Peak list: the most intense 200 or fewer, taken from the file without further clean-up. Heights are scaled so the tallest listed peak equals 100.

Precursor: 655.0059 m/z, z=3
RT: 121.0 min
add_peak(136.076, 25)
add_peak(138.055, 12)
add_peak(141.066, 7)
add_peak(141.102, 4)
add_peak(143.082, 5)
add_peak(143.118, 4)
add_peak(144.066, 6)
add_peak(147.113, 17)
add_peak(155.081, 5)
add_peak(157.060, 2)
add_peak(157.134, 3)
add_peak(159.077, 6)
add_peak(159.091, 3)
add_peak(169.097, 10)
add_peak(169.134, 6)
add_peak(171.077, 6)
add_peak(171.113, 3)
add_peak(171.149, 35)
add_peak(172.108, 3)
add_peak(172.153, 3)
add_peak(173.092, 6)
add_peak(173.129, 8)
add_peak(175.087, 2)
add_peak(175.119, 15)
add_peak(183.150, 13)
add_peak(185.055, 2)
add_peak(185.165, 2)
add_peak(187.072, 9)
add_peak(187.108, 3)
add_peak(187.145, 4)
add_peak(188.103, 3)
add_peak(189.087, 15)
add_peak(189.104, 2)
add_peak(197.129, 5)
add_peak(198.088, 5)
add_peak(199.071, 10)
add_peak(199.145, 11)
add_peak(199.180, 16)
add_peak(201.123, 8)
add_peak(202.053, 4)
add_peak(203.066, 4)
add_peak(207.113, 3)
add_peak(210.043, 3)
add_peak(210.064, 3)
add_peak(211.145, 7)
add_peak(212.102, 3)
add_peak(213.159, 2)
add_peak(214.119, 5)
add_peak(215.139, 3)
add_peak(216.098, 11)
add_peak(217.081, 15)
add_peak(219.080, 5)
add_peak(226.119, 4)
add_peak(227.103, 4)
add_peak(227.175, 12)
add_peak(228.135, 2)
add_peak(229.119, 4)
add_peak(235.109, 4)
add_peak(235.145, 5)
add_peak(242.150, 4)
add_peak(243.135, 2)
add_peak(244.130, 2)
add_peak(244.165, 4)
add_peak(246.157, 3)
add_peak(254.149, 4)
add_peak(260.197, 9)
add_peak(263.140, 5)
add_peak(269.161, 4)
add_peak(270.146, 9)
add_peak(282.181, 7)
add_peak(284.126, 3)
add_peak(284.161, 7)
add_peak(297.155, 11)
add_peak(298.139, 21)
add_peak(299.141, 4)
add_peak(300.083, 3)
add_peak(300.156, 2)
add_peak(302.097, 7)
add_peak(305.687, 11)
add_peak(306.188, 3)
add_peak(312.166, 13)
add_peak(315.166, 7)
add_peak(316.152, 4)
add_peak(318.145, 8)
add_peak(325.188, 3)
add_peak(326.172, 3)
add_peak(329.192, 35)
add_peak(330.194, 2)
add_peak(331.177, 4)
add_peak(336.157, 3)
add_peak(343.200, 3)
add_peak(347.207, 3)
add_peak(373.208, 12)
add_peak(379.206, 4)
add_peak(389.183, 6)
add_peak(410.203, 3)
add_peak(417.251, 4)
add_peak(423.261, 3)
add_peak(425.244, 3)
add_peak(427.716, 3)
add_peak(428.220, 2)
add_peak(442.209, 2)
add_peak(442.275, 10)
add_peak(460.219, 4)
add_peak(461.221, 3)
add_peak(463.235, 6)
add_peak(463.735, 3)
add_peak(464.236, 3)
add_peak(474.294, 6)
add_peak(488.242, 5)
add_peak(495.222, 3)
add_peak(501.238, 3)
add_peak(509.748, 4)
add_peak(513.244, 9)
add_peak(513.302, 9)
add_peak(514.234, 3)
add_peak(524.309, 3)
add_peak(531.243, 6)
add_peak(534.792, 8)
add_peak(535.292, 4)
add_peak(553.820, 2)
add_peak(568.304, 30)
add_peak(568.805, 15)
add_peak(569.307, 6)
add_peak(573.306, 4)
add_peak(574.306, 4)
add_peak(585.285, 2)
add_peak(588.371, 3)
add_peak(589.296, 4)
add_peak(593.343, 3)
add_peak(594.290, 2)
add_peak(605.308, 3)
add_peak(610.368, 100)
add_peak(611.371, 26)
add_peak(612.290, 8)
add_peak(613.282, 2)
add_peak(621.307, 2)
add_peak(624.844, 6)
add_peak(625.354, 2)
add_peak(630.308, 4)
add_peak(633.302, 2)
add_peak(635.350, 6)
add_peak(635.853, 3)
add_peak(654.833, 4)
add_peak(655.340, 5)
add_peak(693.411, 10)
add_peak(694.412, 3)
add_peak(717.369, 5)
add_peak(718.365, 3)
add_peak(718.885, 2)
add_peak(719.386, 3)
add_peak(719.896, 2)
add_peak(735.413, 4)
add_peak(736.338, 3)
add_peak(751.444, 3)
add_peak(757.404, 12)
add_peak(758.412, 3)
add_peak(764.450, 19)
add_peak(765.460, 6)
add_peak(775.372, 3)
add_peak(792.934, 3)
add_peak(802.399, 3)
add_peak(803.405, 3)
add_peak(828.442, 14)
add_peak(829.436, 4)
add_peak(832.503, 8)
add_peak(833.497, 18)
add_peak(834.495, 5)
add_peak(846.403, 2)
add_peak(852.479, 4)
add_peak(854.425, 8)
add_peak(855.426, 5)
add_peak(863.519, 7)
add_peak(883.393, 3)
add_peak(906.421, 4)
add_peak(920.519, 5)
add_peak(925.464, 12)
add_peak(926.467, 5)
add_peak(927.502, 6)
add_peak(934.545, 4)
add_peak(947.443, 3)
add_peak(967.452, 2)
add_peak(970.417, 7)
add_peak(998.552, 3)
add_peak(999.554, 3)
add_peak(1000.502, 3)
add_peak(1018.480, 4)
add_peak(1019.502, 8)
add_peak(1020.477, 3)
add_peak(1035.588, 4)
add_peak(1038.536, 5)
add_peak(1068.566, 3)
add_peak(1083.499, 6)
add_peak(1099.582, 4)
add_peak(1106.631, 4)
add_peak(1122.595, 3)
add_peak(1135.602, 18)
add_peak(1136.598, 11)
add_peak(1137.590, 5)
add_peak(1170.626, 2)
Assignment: DTVNTVYATAVAM(+15.99)PALPGR
Posterior probability: 0.99
Calculated monoisotopic mass: 1961.9881 Da
Precursor mass error: +4.0 ppm
Bond coverage: 14 of 18
Species: Caenorhabditis elegans
Precursor neutral mass: 1961.996 Da
Labelled peaks:
- 175.119: y1
- 329.192: y3
- 442.275: y4
- 610.368: y6
- 305.687: y6 2+
- 757.404: y7
- 379.206: y7 2+
- 828.442: y8
- 927.502: y9
- 998.552: y10
- 1099.582: y11
- 1170.626: y12
- 217.081: b2
- 316.152: b3
- 531.243: b5
- 630.308: b6
- 312.166: y3-NH3
- 425.244: y4-NH3
- 593.343: y6-NH3
- 347.207: y7-CH4SO 2+
- 934.545: y10-CH4SO
- 1106.631: y12-CH4SO
- 199.071: b2-H2O
- 298.139: b3-H2O
- 612.290: b6-H2O
- 613.282: b6-NH3
- 775.372: b7-H2O
- 846.403: b8-H2O
- 947.443: b9-H2O
- 1018.480: b10-H2O
- 189.087: a2
- 226.119: ATA-H2O internal
- 242.150: AVA internal
- 244.130: ATA internal
- 282.181: PAL internal
- 297.155: TVN-H2O internal
- 315.166: TVN internal
- 318.145: YAT-H2O internal
- 336.157: YAT internal
- 343.200: ATAV internal
- 389.183: AVAM(+15.99) internal
- 136.076: imm Y
- 299.141: b3-H2O isotope
- 306.188: y6 2+ isotope
- 330.194: y3 isotope
- 611.371: y6 isotope
- 758.412: y7 isotope
- 999.554: y10 isotope

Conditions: Species listed for the study: Caenorhabditis elegans and Homo sapiens. Proteins were proteolysed with trypsin. Acquisition: HCD on Q Exactive HF.